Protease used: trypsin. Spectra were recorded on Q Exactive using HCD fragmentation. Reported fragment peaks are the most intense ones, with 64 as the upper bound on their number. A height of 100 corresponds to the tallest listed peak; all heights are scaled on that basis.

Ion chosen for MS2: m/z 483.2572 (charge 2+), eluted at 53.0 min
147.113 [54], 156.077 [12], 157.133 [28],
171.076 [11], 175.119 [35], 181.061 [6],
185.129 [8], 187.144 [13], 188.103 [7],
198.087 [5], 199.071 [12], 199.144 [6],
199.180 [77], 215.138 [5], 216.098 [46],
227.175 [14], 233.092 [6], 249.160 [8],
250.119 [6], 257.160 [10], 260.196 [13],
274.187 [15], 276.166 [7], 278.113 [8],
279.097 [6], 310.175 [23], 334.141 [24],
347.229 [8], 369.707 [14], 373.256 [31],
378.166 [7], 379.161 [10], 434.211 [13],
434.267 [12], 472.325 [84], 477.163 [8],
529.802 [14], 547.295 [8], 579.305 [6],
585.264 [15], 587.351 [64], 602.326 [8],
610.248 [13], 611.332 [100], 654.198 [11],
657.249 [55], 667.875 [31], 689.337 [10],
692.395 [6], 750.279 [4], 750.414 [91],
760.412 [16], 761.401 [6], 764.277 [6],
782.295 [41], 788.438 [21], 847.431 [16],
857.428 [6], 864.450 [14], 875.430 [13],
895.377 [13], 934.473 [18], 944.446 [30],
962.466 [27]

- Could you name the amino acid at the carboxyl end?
  Arginine [R].

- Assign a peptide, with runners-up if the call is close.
  #1 TNYDVVVR, 0.99

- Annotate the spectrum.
  - y1, 175.119
- a2, 188.103
- b2-H2O, 198.087
- b2-NH3, 199.071
- b2, 216.098
- y2-NH3, 257.160
- y2, 274.187
- y3, 373.256
- internal-YDV, 378.166
- b3, 379.161
- y4, 472.325
- b4-NH3, 477.163
- y5, 587.351
- y6, 750.414
- y7-NH3, 847.431
- y7, 864.450

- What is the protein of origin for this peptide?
  Pumilio homolog 3 (Pum3, Q562C7), residues 129 to 136 (other genes whose proteins hold it: 1).

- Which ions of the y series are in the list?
  y1, y2, y3, y4, y5, y6 and y7.

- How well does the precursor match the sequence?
  The mass error is +2.1 ppm, as the calculated m/z is 483.2562.

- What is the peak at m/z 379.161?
  It is b3 at m/z 379.161: the first 3 residues (TNY), charge 1+.